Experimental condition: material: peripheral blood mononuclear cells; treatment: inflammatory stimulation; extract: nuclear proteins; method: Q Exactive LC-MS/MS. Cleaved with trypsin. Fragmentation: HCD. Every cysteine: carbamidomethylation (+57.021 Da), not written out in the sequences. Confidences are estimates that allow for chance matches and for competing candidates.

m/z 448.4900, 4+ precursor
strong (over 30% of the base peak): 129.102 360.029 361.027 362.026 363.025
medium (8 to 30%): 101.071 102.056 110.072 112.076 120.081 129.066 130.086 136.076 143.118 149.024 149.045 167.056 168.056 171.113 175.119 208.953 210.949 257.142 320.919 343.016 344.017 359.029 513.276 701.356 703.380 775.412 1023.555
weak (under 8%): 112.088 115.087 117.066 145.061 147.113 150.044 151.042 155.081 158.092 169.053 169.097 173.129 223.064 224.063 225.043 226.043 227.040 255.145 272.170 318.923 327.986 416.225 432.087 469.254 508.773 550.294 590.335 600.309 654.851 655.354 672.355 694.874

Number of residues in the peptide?
The peptide is 18 residues long.

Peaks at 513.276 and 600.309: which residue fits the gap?
Measured gap 87.033 versus residue mass 87.032: a match to serine (S).

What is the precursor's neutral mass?
Applying (m/z − 1.00728) × 4 yields 1789.931 Da.

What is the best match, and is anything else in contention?
AGLGSPERPPKTSPGSPR (prob. 90%)

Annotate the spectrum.
101.071 [a2], 102.056 [Imm-E], 112.088 [Imm-R-NH3], 129.066 [b2], 158.092 [y1-NH3], 175.119 [y1], 255.145 [y2-NH3], 257.142 [y5++], 272.170 [y2], 416.225 [y4], 469.254 [y13+++], 513.276 [y5], 590.335 [y11++], 600.309 [y6], 654.851 [y12++], 655.354 [y12++ isotope], 694.874 [y13-NH3++], 701.356 [y7], 703.380 [y13++], 775.412 [y15++], 1023.555 [y10]